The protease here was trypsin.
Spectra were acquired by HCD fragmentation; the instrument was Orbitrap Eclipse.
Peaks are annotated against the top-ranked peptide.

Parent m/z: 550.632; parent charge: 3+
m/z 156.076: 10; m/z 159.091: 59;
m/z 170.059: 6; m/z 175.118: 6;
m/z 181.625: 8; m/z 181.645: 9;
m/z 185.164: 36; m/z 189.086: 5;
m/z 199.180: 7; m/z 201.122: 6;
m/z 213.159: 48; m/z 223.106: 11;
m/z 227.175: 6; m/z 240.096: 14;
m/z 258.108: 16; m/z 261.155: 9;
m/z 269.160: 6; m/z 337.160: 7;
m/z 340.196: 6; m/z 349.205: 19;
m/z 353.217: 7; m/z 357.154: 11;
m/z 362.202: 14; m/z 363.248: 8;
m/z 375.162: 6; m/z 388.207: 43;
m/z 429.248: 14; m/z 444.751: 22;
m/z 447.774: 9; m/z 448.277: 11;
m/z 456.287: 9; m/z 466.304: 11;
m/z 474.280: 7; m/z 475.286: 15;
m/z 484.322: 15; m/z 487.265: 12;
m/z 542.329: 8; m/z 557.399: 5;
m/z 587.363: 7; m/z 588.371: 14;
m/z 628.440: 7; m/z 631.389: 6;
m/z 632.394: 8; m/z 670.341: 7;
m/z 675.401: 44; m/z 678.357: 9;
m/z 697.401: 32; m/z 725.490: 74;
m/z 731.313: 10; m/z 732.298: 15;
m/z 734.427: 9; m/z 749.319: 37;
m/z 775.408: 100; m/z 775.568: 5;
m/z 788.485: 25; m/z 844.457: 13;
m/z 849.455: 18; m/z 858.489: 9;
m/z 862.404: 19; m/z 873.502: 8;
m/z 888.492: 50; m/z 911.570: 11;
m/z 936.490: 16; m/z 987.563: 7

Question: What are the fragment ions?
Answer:
mz,ion
261.155,y2 +NK
362.202,y3 +T
475.286,y4 +L
588.371,y5 +L
675.401,y6 +S
788.485,y7 +L
337.160,b3 +QHA
749.319,b7
375.162,b7++
862.404,b8 +I
731.313,b7-H2O
732.298,b7-NH3

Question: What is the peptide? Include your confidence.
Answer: QHAPADEILSLLTNK
Certainty: almost certain
Other possibilities: -
Probable co-eluting peptide: YSDFLWLR, 2+, precursor 550.28. Ions: y1 175.118, y3 474.280, y4 587.363, y5 734.427, y6 849.455, y7 936.490